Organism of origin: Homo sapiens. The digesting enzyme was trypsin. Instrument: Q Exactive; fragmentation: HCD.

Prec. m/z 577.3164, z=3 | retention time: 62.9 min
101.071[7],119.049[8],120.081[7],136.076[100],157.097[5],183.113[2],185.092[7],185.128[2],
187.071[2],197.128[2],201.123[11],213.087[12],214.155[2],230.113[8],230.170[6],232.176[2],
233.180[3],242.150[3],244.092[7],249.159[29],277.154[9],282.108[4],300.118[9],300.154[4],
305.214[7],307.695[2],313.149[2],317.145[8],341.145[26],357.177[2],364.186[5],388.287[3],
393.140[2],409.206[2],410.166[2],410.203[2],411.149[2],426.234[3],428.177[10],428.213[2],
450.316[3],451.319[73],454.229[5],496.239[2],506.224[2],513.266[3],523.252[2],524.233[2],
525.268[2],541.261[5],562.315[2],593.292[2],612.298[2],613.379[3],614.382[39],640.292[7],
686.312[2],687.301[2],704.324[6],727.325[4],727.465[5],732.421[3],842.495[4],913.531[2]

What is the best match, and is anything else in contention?
YISPDQLADLYK(+304.21) - 0.99

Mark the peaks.
101.071 imm(Q), 136.076 imm(Y), 157.097 SP-CO internal, 183.113 IS-H2O internal, 185.092 SP internal, 185.128 LA internal, 187.071 AD internal, 201.123 IS internal, 213.087 PD internal, 214.155 QL-CO internal, 242.150 QL internal, 244.092 DQ internal, 249.159 a2, 277.154 b2, 282.108 SPD-H2O internal, 300.118 SPD internal, 300.154 LAD internal, 305.214 tag ion, 307.695 y2++, 341.145 PDQ internal, 357.177 DQL internal, 364.186 b3, 428.177 SPDQ internal, 428.213 DQLA internal, 451.319 y1, 454.229 PDQL internal, 525.268 PDQLA internal, 614.382 y2, 640.292 PDQLAD internal, 686.312 b6-H2O, 687.301 b6-NH3, 704.324 b6, 727.465 y3, 842.495 y4, 913.531 y5

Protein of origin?
Alpha-enolase (ENO1, P06733), residues 270 to 281.

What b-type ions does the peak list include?
b2, b3 and b6.

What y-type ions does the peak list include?
y1, y2, y3, y4 and y5.

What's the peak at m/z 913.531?
Identity of m/z 913.531: y5 - the last 5 residues (ADLYK), charge 1+.